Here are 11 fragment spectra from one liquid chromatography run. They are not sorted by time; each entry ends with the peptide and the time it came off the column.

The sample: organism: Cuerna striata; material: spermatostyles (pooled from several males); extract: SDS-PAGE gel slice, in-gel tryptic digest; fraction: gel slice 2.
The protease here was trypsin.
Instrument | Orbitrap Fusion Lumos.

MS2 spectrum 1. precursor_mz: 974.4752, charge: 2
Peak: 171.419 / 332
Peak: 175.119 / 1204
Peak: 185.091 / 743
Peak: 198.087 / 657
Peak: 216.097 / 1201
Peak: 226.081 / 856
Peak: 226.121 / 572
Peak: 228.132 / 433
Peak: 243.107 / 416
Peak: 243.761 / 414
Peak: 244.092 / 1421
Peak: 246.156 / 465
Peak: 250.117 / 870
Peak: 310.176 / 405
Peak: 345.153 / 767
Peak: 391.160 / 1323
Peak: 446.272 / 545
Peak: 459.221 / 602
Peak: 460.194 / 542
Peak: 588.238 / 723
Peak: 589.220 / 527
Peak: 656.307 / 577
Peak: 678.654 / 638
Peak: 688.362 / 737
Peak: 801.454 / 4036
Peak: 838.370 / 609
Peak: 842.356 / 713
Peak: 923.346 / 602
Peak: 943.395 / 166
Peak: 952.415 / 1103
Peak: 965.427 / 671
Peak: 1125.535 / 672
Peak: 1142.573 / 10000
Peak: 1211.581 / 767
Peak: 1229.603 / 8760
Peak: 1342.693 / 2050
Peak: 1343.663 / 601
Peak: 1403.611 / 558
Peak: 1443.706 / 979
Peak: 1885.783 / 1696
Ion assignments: 175.119 -> y1 +R, 246.156 -> y2 +A, 446.272 -> y4 +TV, 801.454 -> y7 +LNQ, 1142.573 -> y10 +PED, 1229.603 -> y11 +S, 1342.693 -> y12 +L, 244.092 -> b2 +NE, 391.160 -> b3 +F, 226.081 -> b2-H2O, 588.238 -> b5-H2O, 589.220 -> b5-NH3, 216.097 -> a2, 185.091 -> int. SP, 228.132 -> int. LN, 243.107 -> int. NQ
Interpretation: NEFNTLSPEDLNQTVAR (confidence 0.99)
RT (min): 79.2

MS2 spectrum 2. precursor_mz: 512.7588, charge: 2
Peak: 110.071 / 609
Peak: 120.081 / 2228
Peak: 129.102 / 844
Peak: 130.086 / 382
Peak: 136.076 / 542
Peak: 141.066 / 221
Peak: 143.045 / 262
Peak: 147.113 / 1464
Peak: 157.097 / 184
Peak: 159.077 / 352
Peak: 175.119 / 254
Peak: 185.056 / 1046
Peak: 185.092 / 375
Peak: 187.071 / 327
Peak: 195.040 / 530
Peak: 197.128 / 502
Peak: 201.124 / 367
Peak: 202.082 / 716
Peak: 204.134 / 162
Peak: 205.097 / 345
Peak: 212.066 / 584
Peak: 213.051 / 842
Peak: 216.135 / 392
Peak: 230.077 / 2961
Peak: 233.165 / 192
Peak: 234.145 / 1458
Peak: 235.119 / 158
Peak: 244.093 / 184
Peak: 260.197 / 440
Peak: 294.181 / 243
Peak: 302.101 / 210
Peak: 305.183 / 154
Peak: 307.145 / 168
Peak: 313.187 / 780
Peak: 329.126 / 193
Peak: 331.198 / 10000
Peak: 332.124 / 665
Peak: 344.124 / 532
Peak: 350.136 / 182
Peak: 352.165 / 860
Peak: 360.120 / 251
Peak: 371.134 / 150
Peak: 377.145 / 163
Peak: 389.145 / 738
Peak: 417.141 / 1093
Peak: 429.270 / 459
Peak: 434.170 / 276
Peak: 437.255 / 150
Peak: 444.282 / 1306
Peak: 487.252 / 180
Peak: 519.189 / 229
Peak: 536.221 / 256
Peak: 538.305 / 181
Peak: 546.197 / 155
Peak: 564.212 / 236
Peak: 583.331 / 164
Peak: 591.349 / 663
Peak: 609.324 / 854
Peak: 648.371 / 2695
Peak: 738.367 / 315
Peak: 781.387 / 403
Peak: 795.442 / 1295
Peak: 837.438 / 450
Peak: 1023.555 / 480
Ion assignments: 147.113 -> y1 +K, 234.145 -> y2 +S, 331.198 -> y3 +P, 444.282 -> y4 +I, 591.349 -> y5 +F, 648.371 -> y6 +G, 795.442 -> y7 +F, 230.077 -> b2 +DN, 377.145 -> b3 +F, 434.170 -> b4 +G, 129.102 -> y1-H2O, 130.086 -> y1-NH3, 216.135 -> y2-H2O, 313.187 -> y3-H2O, 212.066 -> b2-H2O, 213.051 -> b2-NH3, 360.120 -> b3-NH3, 417.141 -> b4-NH3, 564.212 -> b5-NH3, 202.082 -> a2, 157.097 -> int. PS-CO, 185.092 -> int. PS, 205.097 -> int. FG, 352.165 -> int. FGF, 120.081 -> imm(F)
Interpretation: DNFGFIPSK (confidence 0.99)
RT (min): 75.3

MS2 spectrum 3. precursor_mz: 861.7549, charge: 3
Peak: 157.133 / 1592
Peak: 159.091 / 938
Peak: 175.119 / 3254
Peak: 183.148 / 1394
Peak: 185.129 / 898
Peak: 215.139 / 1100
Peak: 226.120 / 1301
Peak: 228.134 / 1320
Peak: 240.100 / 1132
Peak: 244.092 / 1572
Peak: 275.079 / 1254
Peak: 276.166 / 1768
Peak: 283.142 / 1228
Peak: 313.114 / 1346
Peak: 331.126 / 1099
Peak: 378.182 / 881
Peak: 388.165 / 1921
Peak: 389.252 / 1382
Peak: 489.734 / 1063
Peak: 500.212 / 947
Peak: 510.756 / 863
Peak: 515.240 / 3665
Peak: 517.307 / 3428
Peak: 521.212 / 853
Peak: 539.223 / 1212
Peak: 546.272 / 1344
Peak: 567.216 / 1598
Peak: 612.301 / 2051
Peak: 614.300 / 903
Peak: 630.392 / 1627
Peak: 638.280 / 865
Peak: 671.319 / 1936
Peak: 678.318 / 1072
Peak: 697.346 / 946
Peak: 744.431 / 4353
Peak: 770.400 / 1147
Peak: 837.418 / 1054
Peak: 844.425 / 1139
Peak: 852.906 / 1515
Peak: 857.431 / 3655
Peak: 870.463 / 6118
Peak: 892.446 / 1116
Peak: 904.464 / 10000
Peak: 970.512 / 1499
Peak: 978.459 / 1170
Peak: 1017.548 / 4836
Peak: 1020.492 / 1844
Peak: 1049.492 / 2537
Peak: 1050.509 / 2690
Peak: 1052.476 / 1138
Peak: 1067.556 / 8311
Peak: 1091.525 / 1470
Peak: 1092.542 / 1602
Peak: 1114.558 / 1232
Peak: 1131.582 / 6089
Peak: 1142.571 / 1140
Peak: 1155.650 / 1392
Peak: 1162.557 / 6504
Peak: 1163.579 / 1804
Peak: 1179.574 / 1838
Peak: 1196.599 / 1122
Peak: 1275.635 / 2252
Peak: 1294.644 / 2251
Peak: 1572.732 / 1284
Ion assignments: 175.119 -> y1 +R, 276.166 -> y2 +T, 389.252 -> y3 +L, 517.307 -> y4 +Q, 630.392 -> y5 +I, 744.431 -> y6 +N, 904.464 -> y7 +C[Carbamidomethyl], 1017.548 -> y8 +L, 1131.582 -> y9 +N, 1294.644 -> y10 +Y, 1572.732 -> y12 +DY, 837.418 -> y13^2 +T, 185.129 -> b2 +AI, 515.240 -> b5 +QDS, 612.301 -> b6 +P, 1114.558 -> y9-NH3, 892.446 -> b9-H2O, 157.133 -> a2, 283.142 -> int. PQG, 313.114 -> int. QDS-H2O, 331.126 -> int. QDS, 388.165 -> int. NLC[Carbamidomethyl]
Interpretation: AIQDSPQGLTDYYNLC[Carbamidomethyl]NIQLTR (confidence 0.99)
RT (min): 96.1

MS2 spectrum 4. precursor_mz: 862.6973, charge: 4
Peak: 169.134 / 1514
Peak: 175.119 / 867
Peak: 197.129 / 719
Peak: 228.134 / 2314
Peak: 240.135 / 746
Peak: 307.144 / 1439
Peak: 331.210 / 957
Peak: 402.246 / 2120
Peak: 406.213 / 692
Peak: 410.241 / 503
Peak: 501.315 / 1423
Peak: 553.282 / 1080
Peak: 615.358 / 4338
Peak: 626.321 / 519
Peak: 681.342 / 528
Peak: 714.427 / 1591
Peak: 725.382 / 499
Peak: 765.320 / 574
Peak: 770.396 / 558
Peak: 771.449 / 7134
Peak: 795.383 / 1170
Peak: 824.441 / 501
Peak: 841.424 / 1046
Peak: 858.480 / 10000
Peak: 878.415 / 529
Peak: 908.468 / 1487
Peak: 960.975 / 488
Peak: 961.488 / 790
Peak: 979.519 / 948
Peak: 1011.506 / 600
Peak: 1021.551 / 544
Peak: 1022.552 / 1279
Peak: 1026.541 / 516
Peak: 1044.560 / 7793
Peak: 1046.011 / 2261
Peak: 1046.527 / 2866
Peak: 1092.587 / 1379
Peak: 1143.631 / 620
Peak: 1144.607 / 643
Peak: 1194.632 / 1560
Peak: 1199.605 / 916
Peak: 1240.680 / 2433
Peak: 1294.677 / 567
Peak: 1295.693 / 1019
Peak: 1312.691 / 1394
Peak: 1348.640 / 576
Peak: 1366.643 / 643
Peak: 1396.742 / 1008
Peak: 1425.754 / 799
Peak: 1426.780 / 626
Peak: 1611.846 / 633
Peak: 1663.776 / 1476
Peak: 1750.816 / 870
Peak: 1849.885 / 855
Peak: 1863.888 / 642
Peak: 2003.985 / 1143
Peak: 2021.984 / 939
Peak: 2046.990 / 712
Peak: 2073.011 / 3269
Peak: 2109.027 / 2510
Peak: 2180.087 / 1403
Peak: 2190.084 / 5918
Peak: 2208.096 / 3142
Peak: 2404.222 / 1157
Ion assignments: 175.119 -> y1 +R, 331.210 -> y3 +GV, 402.246 -> y4 +A, 501.315 -> y5 +V, 615.358 -> y6 +N, 714.427 -> y7 +V, 771.449 -> y8 +G, 858.480 -> y9 +S, 1044.560 -> y10 +W, 1143.631 -> y11 +V, 1240.680 -> y12 +P, 1426.780 -> y14 +SV, 228.134 -> b2 +LN, 979.519 -> b9, 1199.605 -> b11 +GY, 1312.691 -> b12 +I, 1611.846 -> b15 +IGE, 960.975 -> b18^2 +HGD, 2021.984 -> b19 +T, 1011.506 -> b19^2, 2109.027 -> b20 +S, 2208.096 -> b21 +V, 2404.222 -> b23 +PV, 1026.541 -> y10-H2O, 410.241 -> b4-H2O, 725.382 -> b7-H2O, 1294.677 -> b12-H2O, 2003.985 -> b19-H2O, 1046.011 -> b20-H2O^2, 2190.084 -> b21-H2O, 2180.087 -> a21, 169.134 -> int. VP-CO, 197.129 -> int. VP
Interpretation: LNLSVESVHGYIIGEHGDTSVPVWSGVNVAGVR (confidence 0.99)
RT (min): 98.5

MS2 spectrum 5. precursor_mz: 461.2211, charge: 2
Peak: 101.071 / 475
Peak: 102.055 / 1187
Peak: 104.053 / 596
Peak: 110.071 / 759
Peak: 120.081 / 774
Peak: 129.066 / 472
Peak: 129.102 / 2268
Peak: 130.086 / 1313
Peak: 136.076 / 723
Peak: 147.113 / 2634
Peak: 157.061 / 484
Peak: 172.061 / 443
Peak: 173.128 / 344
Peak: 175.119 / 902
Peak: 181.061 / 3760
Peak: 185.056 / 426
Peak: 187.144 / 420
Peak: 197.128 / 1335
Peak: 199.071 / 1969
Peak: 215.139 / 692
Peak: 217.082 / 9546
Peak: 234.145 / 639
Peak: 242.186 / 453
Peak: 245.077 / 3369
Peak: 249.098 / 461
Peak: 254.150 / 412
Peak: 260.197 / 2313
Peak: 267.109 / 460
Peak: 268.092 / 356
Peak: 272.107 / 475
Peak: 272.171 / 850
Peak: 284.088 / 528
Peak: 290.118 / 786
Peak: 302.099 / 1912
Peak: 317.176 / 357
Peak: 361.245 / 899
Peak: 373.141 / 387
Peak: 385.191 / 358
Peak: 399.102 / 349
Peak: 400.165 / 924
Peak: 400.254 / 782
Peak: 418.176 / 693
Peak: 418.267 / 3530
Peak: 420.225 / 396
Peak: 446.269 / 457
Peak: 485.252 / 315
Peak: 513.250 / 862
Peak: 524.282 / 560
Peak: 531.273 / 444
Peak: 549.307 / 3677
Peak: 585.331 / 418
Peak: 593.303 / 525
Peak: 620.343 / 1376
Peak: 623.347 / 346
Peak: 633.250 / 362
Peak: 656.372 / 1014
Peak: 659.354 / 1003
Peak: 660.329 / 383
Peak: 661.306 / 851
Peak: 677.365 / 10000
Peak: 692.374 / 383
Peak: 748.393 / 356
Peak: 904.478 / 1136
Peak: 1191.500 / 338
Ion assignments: 147.113 -> y1 +K, 260.197 -> y2 +L, 361.245 -> y3 +T, 418.267 -> y4 +G, 549.307 -> y5 +M, 620.343 -> y6 +A, 677.365 -> y7 +G, 245.077 -> b2 +DE, 302.099 -> b3 +G, 129.102 -> y1-H2O, 130.086 -> y1-NH3, 242.186 -> y2-H2O, 400.254 -> y4-H2O, 659.354 -> y7-H2O, 284.088 -> b3-H2O, 217.082 -> a2, 101.071 -> int. GA-CO, 129.066 -> int. GA, 187.144 -> int. TL-CO, 197.128 -> int. TL-H2O, 215.139 -> int. TL, 272.107 -> int. MGT-H2O, 290.118 -> int. MGT, 102.055 -> imm(E), 104.053 -> imm(M)
Interpretation: DEGAMGTLK (confidence 0.99)
RT (min): 43.6

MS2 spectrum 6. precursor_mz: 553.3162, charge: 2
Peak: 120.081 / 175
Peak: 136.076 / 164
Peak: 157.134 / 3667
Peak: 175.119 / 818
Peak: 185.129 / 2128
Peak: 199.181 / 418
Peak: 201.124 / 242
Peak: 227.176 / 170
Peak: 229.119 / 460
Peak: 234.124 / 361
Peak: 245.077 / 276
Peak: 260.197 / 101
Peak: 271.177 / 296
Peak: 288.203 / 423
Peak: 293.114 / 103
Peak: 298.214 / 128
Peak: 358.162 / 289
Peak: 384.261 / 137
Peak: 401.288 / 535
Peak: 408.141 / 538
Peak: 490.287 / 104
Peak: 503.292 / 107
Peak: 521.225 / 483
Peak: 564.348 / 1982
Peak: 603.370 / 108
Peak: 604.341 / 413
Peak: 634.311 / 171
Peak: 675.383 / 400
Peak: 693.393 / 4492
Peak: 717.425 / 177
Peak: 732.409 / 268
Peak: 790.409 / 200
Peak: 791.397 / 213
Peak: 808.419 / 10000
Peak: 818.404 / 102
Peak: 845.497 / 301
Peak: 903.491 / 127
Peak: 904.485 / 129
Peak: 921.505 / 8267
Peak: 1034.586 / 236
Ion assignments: 175.119 -> y1 +R, 288.203 -> y2 +L, 401.288 -> y3 +I, 564.348 -> y4 +Y, 693.393 -> y5 +E, 808.419 -> y6 +D, 921.505 -> y7 +I, 1034.586 -> y8 +L, 185.129 -> b2 +AL, 298.214 -> b3 +I, 271.177 -> y2-NH3, 384.261 -> y3-NH3, 675.383 -> y5-H2O, 790.409 -> y6-H2O, 791.397 -> y6-NH3, 903.491 -> y7-H2O, 904.485 -> y7-NH3, 157.134 -> a2, 199.181 -> int. LI-CO, 201.124 -> int. ID-CO, 227.176 -> int. LI, 229.119 -> int. ID, 245.077 -> int. DE, 293.114 -> int. EY, 358.162 -> int. IDE, 408.141 -> int. DEY, 521.225 -> int. IDEY, 136.076 -> imm(Y)
Interpretation: ALIDEYILR (confidence 0.99)
RT (min): 88.0

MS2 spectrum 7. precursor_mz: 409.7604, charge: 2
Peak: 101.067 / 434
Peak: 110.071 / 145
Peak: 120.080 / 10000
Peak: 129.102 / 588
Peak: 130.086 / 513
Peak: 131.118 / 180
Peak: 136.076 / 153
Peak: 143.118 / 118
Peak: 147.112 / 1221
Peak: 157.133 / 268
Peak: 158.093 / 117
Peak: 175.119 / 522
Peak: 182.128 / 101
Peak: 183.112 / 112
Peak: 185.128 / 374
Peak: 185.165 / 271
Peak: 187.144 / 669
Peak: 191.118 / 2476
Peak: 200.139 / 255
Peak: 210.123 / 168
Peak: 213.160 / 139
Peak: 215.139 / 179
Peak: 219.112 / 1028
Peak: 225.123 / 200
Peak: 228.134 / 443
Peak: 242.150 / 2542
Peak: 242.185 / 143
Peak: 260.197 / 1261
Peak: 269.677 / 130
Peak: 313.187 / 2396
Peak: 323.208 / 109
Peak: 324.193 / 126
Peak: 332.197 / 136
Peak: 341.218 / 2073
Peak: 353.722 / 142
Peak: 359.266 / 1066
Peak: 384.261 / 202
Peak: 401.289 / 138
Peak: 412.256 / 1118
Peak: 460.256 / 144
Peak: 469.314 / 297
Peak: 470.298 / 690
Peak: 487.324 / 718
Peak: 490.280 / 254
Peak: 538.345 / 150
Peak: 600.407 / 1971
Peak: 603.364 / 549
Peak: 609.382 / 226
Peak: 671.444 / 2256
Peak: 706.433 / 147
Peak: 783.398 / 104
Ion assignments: 147.112 -> y1 +K, 260.197 -> y2 +I, 359.266 -> y3 +V, 487.324 -> y4 +Q, 600.407 -> y5 +L, 671.444 -> y6 +A, 219.112 -> b2 +FA, 332.197 -> b3 +L, 460.256 -> b4 +Q, 129.102 -> y1-H2O, 130.086 -> y1-NH3, 242.185 -> y2-H2O, 469.314 -> y4-H2O, 470.298 -> y4-NH3, 191.118 -> a2, 157.133 -> int. AL-CO, 185.128 -> int. AL, 185.165 -> int. VI-CO, 200.139 -> int. QV-CO, 213.160 -> int. VI, 228.134 -> int. QV, 242.150 -> int. LQ, 313.187 -> int. ALQ, 341.218 -> int. LQV, 412.256 -> int. ALQV, 120.080 -> imm(F)
Interpretation: FALQVIK (confidence 0.99)
RT (min): 69.6

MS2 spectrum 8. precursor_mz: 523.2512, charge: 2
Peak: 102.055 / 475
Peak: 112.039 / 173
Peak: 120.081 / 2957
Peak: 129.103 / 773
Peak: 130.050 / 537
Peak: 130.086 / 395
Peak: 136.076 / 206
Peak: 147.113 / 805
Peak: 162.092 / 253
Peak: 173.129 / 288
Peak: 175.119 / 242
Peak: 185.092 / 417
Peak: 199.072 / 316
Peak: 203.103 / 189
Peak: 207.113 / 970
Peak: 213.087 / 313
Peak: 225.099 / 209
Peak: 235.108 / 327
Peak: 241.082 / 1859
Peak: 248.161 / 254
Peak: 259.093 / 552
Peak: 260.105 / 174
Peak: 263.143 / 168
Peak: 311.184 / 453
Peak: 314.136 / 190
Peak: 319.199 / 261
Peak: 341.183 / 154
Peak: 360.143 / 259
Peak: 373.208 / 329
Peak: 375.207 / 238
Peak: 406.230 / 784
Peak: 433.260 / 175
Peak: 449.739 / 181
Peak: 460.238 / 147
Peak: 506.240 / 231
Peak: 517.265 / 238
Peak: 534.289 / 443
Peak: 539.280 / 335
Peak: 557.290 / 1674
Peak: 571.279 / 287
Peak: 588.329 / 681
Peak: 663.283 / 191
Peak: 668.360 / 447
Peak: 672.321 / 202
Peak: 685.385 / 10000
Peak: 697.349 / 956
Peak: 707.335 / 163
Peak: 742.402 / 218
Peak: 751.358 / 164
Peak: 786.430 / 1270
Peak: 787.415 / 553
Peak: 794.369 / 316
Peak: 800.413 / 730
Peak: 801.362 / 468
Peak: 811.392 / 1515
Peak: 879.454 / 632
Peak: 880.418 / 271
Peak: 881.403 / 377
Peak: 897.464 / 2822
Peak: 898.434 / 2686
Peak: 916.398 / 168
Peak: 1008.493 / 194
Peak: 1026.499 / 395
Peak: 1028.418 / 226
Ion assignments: 147.113 -> y1 +K, 248.161 -> y2 +T, 319.199 -> y3 +A, 406.230 -> y4 +S, 534.289 -> y5 +Q, 697.349 -> y6 +Y, 811.392 -> y7 +N, 898.434 -> y8 +S, 235.108 -> b2 +FS, 129.103 -> y1-H2O, 130.086 -> y1-NH3, 517.265 -> y5-NH3, 794.369 -> y7-NH3, 880.418 -> y8-H2O, 881.403 -> y8-NH3, 207.113 -> a2, 120.081 -> imm(F), 136.076 -> imm(Y)
Interpretation: FSNYQSATK (confidence 0.99)
Probably mixed in: FPDKPSPEK (2+, m/z 522.77): 373.208 -> y3, 460.238 -> y4, 685.385 -> y6, 800.413 -> y7, 897.464 -> y8
RT (min): 32.5

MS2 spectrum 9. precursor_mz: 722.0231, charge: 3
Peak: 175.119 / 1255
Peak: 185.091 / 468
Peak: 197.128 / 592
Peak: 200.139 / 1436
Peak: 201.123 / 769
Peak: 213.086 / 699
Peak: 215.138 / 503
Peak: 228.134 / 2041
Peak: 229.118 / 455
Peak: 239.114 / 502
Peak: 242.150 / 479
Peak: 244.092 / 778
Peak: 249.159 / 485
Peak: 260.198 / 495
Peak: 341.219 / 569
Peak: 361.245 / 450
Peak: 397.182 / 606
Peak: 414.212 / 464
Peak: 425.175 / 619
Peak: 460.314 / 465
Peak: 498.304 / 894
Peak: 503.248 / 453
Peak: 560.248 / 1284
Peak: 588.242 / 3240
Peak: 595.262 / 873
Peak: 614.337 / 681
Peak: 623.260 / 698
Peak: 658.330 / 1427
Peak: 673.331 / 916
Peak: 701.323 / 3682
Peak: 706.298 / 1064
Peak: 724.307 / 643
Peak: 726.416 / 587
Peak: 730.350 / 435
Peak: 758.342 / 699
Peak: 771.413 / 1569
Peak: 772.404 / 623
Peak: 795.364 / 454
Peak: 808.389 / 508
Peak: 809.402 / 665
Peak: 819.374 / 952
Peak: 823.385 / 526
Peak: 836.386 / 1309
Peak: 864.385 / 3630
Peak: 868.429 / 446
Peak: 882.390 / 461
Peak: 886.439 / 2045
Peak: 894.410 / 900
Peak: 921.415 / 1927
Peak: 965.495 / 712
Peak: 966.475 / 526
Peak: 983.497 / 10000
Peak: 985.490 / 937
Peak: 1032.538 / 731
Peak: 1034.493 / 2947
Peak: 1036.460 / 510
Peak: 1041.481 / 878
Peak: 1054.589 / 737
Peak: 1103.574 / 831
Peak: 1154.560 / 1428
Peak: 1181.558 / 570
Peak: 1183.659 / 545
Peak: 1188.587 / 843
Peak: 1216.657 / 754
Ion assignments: 260.198 -> y2 +LK, 361.245 -> y3 +T, 498.304 -> y4 +H, 658.330 -> y5 +C[Carbamidomethyl], 771.413 -> y6 +L, 886.439 -> y7 +D, 983.497 -> y8 +P, 425.175 -> b4, 588.242 -> b5 +Y, 701.323 -> b6 +I, 864.385 -> b7 +Y, 1034.493 -> b9 +IG, 1181.558 -> b10 +F, 868.429 -> y7-H2O, 965.495 -> y8-H2O, 966.475 -> y8-NH3, 397.182 -> a4, 560.248 -> a5, 673.331 -> a6, 836.386 -> a7, 185.091 -> int. PD-CO, 197.128 -> int. TL-H2O, 201.123 -> int. DL-CO, 213.086 -> int. PD, 215.138 -> int. TL, 229.118 -> int. DL, 239.114 -> int. HT, 414.212 -> int. HYI, 623.260 -> int. PDLC[Carbamidomethyl]H, 724.307 -> int. PDLC[Carbamidomethyl]HT
Interpretation: GTEHYIYIGFPDLC[Carbamidomethyl]HTLK (confidence 0.99)
RT (min): 90.6

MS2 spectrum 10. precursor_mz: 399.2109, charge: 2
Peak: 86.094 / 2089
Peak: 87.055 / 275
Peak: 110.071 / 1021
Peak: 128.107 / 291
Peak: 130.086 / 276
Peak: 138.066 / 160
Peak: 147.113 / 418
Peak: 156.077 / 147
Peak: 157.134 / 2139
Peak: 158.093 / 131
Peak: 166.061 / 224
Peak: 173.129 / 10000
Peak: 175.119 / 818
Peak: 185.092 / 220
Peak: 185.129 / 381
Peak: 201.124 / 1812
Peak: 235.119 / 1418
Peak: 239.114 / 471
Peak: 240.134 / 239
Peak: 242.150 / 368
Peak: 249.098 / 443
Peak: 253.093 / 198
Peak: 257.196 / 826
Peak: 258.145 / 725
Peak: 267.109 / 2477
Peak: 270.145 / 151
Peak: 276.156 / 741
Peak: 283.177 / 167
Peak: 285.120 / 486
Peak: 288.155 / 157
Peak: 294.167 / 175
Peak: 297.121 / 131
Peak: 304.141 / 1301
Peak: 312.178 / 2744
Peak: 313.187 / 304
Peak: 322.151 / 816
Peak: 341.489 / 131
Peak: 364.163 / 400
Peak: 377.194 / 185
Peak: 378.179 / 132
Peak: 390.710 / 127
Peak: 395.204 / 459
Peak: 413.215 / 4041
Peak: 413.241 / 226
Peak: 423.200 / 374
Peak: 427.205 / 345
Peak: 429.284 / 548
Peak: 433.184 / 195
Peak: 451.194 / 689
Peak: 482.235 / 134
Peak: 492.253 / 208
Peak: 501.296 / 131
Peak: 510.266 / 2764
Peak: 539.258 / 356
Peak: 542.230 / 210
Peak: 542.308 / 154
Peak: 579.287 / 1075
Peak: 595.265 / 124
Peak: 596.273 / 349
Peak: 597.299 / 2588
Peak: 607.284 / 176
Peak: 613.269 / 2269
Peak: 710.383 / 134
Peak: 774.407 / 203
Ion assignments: 147.113 -> y1 +K, 276.156 -> y2 +E, 413.215 -> y3 +H, 510.266 -> y4 +P, 597.299 -> y5 +S, 710.383 -> y6 +L, 201.124 -> b2 +SL, 288.155 -> b3 +S, 130.086 -> y1-NH3, 258.145 -> y2-H2O, 395.204 -> y3-H2O, 492.253 -> y4-H2O, 579.287 -> y5-H2O, 270.145 -> b3-H2O, 173.129 -> a2, 185.092 -> int. SP, 235.119 -> int. PH, 239.114 -> int. HE-CO, 249.098 -> int. HE-H2O, 267.109 -> int. HE, 304.141 -> int. SPH-H2O, 322.151 -> int. SPH, 364.163 -> int. PHE, 451.194 -> int. SPHE, 110.071 -> imm(H)
Interpretation: SLSPHEK (confidence 0.99)
RT (min): 20.2

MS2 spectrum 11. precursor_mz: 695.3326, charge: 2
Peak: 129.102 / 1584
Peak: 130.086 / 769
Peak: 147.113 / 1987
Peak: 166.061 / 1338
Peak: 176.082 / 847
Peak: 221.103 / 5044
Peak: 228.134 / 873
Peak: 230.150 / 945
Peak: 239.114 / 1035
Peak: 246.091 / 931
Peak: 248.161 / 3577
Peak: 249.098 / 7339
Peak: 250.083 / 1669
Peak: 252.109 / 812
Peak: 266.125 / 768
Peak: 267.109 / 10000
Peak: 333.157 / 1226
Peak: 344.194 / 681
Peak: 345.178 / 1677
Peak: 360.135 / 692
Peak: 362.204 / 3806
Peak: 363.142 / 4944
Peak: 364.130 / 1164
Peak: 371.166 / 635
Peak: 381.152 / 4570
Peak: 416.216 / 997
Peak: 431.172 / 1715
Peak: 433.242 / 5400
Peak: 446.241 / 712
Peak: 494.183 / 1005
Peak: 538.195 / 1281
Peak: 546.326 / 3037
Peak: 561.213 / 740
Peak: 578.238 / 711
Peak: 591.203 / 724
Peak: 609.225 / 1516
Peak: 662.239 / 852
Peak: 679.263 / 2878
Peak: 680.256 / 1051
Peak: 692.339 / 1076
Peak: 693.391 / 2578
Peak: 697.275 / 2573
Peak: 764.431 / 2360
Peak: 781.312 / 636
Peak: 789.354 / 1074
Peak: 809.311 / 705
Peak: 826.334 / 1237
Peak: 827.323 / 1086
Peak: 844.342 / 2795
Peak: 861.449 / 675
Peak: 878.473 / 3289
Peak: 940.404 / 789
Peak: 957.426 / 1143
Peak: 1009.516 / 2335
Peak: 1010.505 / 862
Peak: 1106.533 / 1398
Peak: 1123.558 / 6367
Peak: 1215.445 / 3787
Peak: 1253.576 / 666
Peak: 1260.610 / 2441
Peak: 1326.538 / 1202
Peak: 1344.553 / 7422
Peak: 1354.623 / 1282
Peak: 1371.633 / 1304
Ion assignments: 147.113 -> y1 +K, 248.161 -> y2 +T, 362.204 -> y3 +N, 433.242 -> y4 +A, 546.326 -> y5 +L, 693.391 -> y6 +F, 764.431 -> y7 +A, 878.473 -> y8 +N, 1009.516 -> y9 +M, 1123.558 -> y10 +N, 1260.610 -> y11 +H, 267.109 -> b2 +EH, 381.152 -> b3 +N, 697.275 -> b6 +MNA, 844.342 -> b7 +F, 957.426 -> b8 +L, 129.102 -> y1-H2O, 130.086 -> y1-NH3, 230.150 -> y2-H2O, 344.194 -> y3-H2O, 345.178 -> y3-NH3, 416.216 -> y4-NH3, 861.449 -> y8-NH3, 1106.533 -> y10-NH3, 249.098 -> b2-H2O, 363.142 -> b3-H2O, 364.130 -> b3-NH3, 494.183 -> b4-H2O, 679.263 -> b6-H2O, 826.334 -> b7-H2O, 827.323 -> b7-NH3, 940.404 -> b8-NH3, 239.114 -> a2, 246.091 -> int. NM, 252.109 -> int. HN, 333.157 -> int. NAF, 360.135 -> int. NMN, 431.172 -> int. NMNA, 446.241 -> int. NAFL
Interpretation: EHNMNAFLANTK (confidence 0.99)
RT (min): 54.2